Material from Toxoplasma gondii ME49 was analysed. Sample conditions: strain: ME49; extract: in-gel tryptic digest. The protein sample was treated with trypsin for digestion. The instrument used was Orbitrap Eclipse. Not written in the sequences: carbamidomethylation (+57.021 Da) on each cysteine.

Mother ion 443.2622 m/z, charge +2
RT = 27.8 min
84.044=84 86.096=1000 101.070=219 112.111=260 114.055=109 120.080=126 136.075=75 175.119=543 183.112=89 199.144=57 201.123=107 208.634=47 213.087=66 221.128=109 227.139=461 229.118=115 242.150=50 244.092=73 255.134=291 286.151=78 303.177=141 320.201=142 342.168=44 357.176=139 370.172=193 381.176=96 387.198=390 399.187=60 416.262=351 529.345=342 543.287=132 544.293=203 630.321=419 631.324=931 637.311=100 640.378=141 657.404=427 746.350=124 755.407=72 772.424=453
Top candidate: DAVALLQR
Probability correct: 0.70
Lower-ranked matches: ENLLLQR (0.05); something else (0.25)
More than one peptide fits the precursor and some of the fragments.
Precursor neutral mass: 884.510 Da
Peak labels, taking the likeliest candidate: y1 (175.12) | y2 (303.18) | y3 (416.26) | y4 (529.35) | b4 (357.18) | y2-NH3 (286.15) | int. AVA (242.15) | immonium Q-NH3 (84.04) | immonium L/I (86.10) | immonium Q (101.07)